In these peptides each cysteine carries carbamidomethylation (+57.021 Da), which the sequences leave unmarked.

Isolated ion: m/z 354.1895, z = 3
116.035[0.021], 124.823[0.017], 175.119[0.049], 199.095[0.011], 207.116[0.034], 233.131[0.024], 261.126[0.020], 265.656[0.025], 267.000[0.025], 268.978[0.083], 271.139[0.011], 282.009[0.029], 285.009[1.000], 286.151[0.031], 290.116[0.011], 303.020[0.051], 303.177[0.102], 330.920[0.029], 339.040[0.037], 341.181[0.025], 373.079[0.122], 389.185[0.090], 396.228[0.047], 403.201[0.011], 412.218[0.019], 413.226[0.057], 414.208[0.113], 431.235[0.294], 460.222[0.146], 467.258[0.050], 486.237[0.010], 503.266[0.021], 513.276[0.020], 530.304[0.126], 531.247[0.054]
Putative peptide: M[+15.9949]IQAAVQQR
Confidence in the match: very high
Modifications: oxidation on M1
Calculated monoisotopic mass: 1059.5495 Da
Error: -2.7 ppm
Source protein: Sedoheptulokinase (SHPK, Q9UHJ6)
Location: 354-362
Species: Homo sapiens
Observed mass: 1059.547 Da
Residues the ladder does not order: M1-I2
Peak annotations:
| m/z | ion |
|---|---|
| 175.119 | y1 |
| 233.131 | a2 |
| 261.126 | b2 |
| 265.656 | y4++ |
| 271.139 | internal QAA |
| 286.151 | y2-NH3 |
| 303.177 | y2 |
| 389.185 | b3 |
| 413.226 | y3-H2O |
| 414.208 | y3-NH3 |
| 431.235 | y3 |
| 460.222 | b4 |
| 467.258 | b5-CH4SO |
| 513.276 | y4-NH3 |
| 530.304 | y4 |

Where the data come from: Organism(s): Homo sapiens. The digestion used trypsin. Fragmentation technique: HCD.